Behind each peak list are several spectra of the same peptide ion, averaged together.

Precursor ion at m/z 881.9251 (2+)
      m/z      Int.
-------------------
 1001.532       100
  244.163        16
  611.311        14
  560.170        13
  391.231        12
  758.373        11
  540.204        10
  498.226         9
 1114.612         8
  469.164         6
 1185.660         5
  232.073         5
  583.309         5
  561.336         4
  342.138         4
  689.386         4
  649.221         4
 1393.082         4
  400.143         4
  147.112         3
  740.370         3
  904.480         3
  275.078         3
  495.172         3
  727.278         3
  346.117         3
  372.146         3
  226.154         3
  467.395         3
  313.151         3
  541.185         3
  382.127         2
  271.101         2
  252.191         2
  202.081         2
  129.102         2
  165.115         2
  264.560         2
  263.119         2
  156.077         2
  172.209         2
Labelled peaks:
mz,ion
1001.53,y9
244.16,y2
611.31,internal-PSQQGI
560.17,b5-18
391.23,y3
498.23,internal-PSQQG
1114.61,y10
1185.66,y11
232.07,internal-C[Carbamidomethyl]A
561.34,y5
689.39,y6
649.22,b6
400.14,b4-18
147.11,y1
904.48,y8
275.08,internal-NC[Carbamidomethyl]
346.12,internal-NC[Carbamidomethyl]A
226.15,y2-18
313.15,internal-PSQ
202.08,internal-SN
129.10,y1-18
Top candidate: ESSNC[Carbamidomethyl]AIPSQQGIFPK [confident]
PTMs: carbamidomethylation on C5
Formula: C75H119N21O26S
Calculated monoisotopic mass: 1761.8356 Da
Matched intensity: 75%
Species: Mus musculus

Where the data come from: In terms of species, the sample is from Mus musculus. Frag. method: HCD.